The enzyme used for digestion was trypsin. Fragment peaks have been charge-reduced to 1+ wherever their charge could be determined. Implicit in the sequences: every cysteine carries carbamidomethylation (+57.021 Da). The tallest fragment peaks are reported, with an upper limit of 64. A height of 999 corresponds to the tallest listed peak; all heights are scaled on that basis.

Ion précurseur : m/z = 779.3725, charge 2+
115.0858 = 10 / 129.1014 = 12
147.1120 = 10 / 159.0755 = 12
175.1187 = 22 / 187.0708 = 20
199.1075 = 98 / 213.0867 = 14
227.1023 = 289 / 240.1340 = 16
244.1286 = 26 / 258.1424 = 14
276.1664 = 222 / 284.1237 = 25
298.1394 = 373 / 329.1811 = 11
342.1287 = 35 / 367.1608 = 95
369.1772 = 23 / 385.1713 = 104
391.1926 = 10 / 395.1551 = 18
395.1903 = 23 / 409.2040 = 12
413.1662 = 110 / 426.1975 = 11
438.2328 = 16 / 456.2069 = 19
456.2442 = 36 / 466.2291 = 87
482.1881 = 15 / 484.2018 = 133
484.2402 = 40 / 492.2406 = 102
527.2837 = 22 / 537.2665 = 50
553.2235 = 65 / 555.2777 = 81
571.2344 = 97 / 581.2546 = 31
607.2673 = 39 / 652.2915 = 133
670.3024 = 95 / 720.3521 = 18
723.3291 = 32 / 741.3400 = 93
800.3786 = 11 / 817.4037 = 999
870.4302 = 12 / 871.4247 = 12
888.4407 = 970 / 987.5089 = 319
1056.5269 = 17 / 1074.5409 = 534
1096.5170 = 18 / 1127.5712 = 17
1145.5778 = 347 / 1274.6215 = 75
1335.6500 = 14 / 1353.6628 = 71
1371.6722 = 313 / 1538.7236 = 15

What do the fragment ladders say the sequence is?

Charge 2+ and m/z 779.3725 put the neutral mass of the precursor at 1556.730 Da.

Here is the y series, read from the C-terminus and starting from water plus a proton (19.018):
y1 175.1187: +156.1009 = R
y2 276.1664: +101.0477 = T
y3 391.1926: +115.0262 = D
y4 492.2406: +101.0480 = T
y5 607.2673: +115.0267 = D
y6 720.3521: +113.0848 = L/I
y7 817.4037: +97.0516 = P
y8 888.4407: +71.0370 = A
y9 987.5089: +99.0682 = V
y10 1074.5409: +87.0320 = S
y11 1145.5778: +71.0369 = A
y12 1274.6215: +129.0437 = E
y13 1371.6722: +97.0507 = P
Interval from the last y ion to the full peptide (MH+): 186.07 = possibly W, or A + D, or E + G

b-ion ladder, read starting at the N-terminus, from a single proton (1.007):
b ion 187.0708: +186.0635 = possibly W, or A + D, or E + G
b ion 284.1237: +97.0529 = P
b ion 413.1662: +129.0425 = E
b ion 484.2018: +71.0356 = A
b ion 571.2344: +87.0326 = S
b ion 670.3024: +99.0680 = V
b ion 741.3400: +71.0376 = A

The steps fix <gap 186.0635>PEASVAPLDTDTR, where a mass stands for residues that they leave open. Read L as L or I.

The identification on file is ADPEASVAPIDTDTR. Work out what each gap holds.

186.0635 = AD (calculated 186.064)
Peptide mass: 1556.732 Da (calculated).

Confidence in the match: almost certain
Fragment matches: y1 175.1187, y2 276.1664, y3 391.1926, y4 492.2406, y5 607.2673, y6 720.3521, y7 817.4037, y7^2 409.2040, y8 888.4407, y9 987.5089, y10 1074.5409, y11 1145.5778, y12 1274.6215, y13 1371.6722, b2 187.0708, b3 284.1237, b4 413.1662, b5 484.2018, b6 571.2344, b7 670.3024, b8 741.3400, y7-NH3 800.3786, y8-H2O 870.4302, y10-H2O 1056.5269, y11-H2O 1127.5712, y13-H2O 1353.6628, b4-H2O 395.1551, b6-H2O 553.2235, b7-H2O 652.2915, b8-H2O 723.3291, a2 159.0755, a4 385.1713, a5 456.2069, internal-PE-CO 199.1075, internal-DP 213.0867, internal-PE 227.1023, internal-ASV-H2O 240.1340, internal-ASV 258.1424, internal-PEA 298.1394, internal-ASVA 329.1811, internal-DPE 342.1287, internal-PEASV 484.2402, internal-PEASVA 555.2777